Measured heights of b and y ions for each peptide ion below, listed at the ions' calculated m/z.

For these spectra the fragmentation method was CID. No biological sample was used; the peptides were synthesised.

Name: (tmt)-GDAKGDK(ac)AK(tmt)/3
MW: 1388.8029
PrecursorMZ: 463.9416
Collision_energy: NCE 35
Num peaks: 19
188.642 3 y1^2
301.179 6 b4^2
309.213 37 y3^2
329.690 2 b5^2
366.726 9 y4^2
376.276 72 y1
387.203 13 b6^2
395.237 14 y5^2
402.219 1 b2
447.313 100 y2
472.256 26 b7^2
473.256 15 b3
507.775 34 b8^2
601.351 24 b4
617.418 23 y3
658.372 6 b5
732.445 2 y4
773.399 15 b6
789.467 5 y5

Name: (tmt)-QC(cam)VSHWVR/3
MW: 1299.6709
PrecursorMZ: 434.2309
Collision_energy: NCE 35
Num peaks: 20
175.119 10 y1
230.637 2 y3^2
274.187 18 y2
299.166 43 y4^2
342.682 18 y5^2
358.229 13 b1
392.217 3 y6^2
421.213 24 b5^2
460.267 100 y3
472.232 2 y7^2
514.253 18 b6^2
518.259 56 b2
563.787 12 b7^2
597.326 59 y4
617.328 30 b3
684.358 49 y5
704.360 37 b4
783.426 2 y6
841.419 4 b5
943.457 2 y7

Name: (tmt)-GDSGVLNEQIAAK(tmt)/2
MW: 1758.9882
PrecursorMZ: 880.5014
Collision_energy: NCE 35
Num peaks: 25
287.192 6 b1
376.276 62 y1
402.219 85 b2
447.313 61 y2
489.251 17 b3
501.793 5 y7^2
518.350 100 y3
546.272 38 b4
631.434 46 y4
645.341 85 b5
758.425 67 b6
759.493 67 y5
872.468 52 b7
888.535 19 y6
1001.510 64 b8
1002.578 88 y7
1115.662 74 y8
1129.569 68 b9
1214.731 19 y9
1242.653 66 b10
1271.752 20 y10
1313.690 60 b11
1358.784 86 y11
1384.727 47 b12
1473.811 7 y12

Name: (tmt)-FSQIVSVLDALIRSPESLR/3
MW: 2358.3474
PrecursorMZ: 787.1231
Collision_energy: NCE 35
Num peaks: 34
288.203 5 y2
301.169 2 y5^2
375.235 13 y3
377.239 6 b1
422.735 3 y7^2
464.271 3 b2
535.819 2 y9^2
571.338 100 y10^2
592.329 14 b3
601.330 13 y5
628.852 3 y11^2
685.394 6 y12^2
688.362 27 y6
705.413 22 b4
734.928 6 y13^2
778.444 5 y14^2
804.482 16 b5
827.978 10 y15^2
836.503 21 b13^2
880.019 6 b14^2
884.520 5 y16^2
891.514 11 b6
928.546 5 b15^2
948.549 8 y17^2
990.582 6 b7
992.065 33 y18^2
993.067 43 b16^2
1036.583 14 b17^2
1070.632 3 y9
1093.125 17 b18^2
1103.666 17 b8
1141.669 8 y10
1218.693 30 b9
1289.730 2 b10